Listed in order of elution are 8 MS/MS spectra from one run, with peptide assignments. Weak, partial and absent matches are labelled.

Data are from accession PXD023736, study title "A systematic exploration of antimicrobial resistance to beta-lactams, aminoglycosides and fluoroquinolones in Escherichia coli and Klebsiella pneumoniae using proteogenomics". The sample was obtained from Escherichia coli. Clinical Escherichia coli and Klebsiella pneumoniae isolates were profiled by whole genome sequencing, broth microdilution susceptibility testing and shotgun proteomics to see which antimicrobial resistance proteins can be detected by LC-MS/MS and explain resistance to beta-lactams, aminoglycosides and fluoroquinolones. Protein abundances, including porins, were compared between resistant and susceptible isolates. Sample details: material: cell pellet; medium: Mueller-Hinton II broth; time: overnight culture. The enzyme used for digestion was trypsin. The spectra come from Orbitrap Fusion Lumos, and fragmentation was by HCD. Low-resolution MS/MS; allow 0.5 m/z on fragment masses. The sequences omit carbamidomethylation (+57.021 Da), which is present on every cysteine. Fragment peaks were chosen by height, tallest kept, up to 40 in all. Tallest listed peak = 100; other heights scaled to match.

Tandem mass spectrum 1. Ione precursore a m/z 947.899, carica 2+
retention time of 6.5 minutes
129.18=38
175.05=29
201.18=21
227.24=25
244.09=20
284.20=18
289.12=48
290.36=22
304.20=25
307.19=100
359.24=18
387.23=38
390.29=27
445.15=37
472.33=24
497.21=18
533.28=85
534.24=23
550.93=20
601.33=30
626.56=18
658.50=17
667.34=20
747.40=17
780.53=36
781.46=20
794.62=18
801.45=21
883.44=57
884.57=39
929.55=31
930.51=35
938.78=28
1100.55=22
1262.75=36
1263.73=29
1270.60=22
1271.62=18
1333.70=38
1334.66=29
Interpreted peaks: 129.18: y1-H2O; 201.18: b2; 289.12: y2-H2O; 307.19: y2; 533.28: y4; 534.24: y4 iso1; 550.93: b9^2; 601.33: b10^2; 794.62: b13^2 or y6; 1100.55: b9
Plausible peptides:
- AENHRESFETCPECK with an M+1 precursor	0.90

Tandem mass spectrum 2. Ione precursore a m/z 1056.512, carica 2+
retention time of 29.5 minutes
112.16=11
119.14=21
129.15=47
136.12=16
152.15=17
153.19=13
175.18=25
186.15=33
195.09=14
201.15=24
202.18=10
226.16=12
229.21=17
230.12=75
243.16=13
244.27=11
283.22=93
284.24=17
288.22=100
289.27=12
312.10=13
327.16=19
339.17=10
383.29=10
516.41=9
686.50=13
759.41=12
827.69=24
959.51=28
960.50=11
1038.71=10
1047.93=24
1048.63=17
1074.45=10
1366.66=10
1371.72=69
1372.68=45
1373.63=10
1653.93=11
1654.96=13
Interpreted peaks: 175.18: y1; 230.12: b2; 288.22: y2; 327.16: b3; 516.41: y4; 686.50: y12^2; 759.41: y6; 827.69: y15^2; 959.51: y8; 960.50: y8 iso1; 1074.45: y9; 1371.72: y12; 1372.68: y12 iso1; 1653.93: y15; 1654.96: y15 iso1
Plausible peptides:
- TQPMPGKPAEDAENELDIR with an M+1 precursor	0.99

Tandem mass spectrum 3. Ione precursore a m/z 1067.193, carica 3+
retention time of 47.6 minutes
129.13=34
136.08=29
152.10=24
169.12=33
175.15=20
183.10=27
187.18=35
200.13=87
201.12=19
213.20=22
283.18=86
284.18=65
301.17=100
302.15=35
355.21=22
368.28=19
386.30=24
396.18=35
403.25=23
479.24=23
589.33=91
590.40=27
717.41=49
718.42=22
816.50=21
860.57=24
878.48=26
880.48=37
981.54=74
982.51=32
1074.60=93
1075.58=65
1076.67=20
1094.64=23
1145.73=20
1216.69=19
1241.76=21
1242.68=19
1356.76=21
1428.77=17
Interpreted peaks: 175.15: y1; 187.18: b3^2; 355.21: b3-H2O; 396.18: y7^2; 589.33: y5; 590.40: y5 iso1; 816.50: b8; 860.57: y8-H2O; 878.48: y8; 1074.60: y10; 1075.58: y10 iso1; 1145.73: y11; 1216.69: y12; 1428.77: y14
Plausible peptides:
- KLMAEGADVIDLGPASSNPDAAPVSSDTEIAR with an M+2 precursor	0.75
- KLMAEGADVIDLGPASSN[Deamidated]PDAAPVSSDTEIAR with an M+1 precursor	0.15

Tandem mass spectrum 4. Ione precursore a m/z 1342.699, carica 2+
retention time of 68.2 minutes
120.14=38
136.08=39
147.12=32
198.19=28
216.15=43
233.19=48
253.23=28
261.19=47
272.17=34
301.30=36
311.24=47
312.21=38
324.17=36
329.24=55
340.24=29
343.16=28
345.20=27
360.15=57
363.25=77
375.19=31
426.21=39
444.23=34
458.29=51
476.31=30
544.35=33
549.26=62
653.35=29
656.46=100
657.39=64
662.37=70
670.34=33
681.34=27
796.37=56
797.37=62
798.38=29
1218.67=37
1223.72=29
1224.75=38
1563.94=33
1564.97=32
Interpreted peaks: 272.17: y2; 343.16: b3-NH3; 360.15: b3; 544.35: b5; 653.35: a6; 656.46: y6; 681.34: b6; 796.37: b7; 1218.67: b11; 1223.72: y11
Plausible peptides:
- AQCLAHDLPDPLEPLEIDGTLLPR with an M+1 precursor	0.90

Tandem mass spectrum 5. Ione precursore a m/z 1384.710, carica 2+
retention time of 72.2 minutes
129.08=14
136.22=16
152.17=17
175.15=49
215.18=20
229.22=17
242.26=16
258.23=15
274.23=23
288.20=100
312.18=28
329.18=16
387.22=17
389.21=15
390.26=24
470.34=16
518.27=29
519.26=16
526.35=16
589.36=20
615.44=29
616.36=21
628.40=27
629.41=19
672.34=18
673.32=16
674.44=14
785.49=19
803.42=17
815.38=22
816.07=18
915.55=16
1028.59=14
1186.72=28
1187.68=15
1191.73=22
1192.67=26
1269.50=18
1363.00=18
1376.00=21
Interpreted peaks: 175.15: y1; 288.20: y2; 389.21: y3; 470.34: y4-H2O; 785.49: y7; 1186.72: y11; 1191.73: y22^2
Plausible peptides:
- LGNTRPCTTADLALPGSQEPAEVTLR with an M+1 precursor	0.90
- AAMLQTGEAQFAFPIPYEQATLLEK with an M+1 precursor	0.05

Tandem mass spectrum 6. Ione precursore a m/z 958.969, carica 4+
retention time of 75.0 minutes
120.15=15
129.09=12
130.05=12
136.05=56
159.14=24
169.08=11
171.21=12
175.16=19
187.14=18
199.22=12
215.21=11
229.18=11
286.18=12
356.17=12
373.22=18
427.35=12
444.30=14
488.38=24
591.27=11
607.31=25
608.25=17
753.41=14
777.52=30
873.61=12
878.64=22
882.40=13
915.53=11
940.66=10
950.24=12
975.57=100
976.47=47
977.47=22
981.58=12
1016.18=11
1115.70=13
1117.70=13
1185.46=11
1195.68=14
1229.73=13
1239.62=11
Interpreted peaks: 120.15: immonium F; 136.05: immonium Y; 159.14: immonium W; 175.16: y1; 187.14: y3^2; 356.17: y3-NH3; 373.22: y3; 427.35: y4-NH3; 444.30: y4; 488.38: y9^2; 607.31: y5; 777.52: y7; 878.64: y8; 975.57: y9; 976.47: y9 iso1; 1115.70: b9
Plausible peptides:
- WMGFTHLELLPLNEHPFDGSWGYQPTGLYAPTR with an M+2 precursor	0.45
- WMGFTHLELLPINEHPFDGSWGYQPTGLYAPTR with an M+2 precursor	0.45

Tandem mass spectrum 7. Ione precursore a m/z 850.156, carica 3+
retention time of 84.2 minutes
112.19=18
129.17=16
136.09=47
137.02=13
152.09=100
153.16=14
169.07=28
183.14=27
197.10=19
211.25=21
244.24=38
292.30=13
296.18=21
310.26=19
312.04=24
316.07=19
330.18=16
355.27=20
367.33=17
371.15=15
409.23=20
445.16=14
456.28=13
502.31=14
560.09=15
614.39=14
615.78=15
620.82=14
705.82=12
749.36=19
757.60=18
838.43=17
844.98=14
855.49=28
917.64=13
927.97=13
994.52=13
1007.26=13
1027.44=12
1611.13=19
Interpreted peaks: 129.17: y1-H2O; 183.14: a2; 211.25: b2; 244.24: y2; 292.30: b3-H2O; 310.26: b3; 355.27: y3-H2O; 409.23: b4; 614.39: y5; 705.82: y12^2; 749.36: y13^2; 838.43: b16-H2O^2 or y7-NH3; 855.49: y7; 927.97: y16^2; 1611.13: y14
Plausible peptides:
- LPVVATLN[Deamidated]ELSEEALIQILKEPK	0.75
- LPVVATLNELSEEALIQILKEPK with an M+1 precursor	0.05

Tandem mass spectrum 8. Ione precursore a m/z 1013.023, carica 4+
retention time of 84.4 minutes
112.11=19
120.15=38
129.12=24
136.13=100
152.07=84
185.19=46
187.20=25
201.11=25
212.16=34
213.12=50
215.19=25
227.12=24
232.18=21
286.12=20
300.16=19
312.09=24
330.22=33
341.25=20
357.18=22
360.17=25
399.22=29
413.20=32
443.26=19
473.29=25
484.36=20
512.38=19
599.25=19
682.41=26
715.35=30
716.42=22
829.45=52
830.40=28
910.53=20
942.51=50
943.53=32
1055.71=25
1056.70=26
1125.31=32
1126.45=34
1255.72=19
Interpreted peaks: 120.15: immonium F; 136.13: immonium Y; 185.19: a2; 213.12: b2; 215.19: y2-NH3; 232.18: y2; 360.17: y3; 399.22: b4; 473.29: y4; 484.36: a5; 512.38: b5; 715.35: y6; 829.45: y7; 830.40: y7 iso1; 942.51: y8; 943.53: y8 iso1; 1055.71: y9; 1126.45: y10; 1255.72: y11
Plausible peptides:
- LVADLPESFYTQAAKEISLSEAPNFAEAIINNQIQGR with an M+1 precursor	0.65
- LVADLPESFYTQAAKEISLSEAPN[Deamidated]FAEAIINNQIQGR	0.20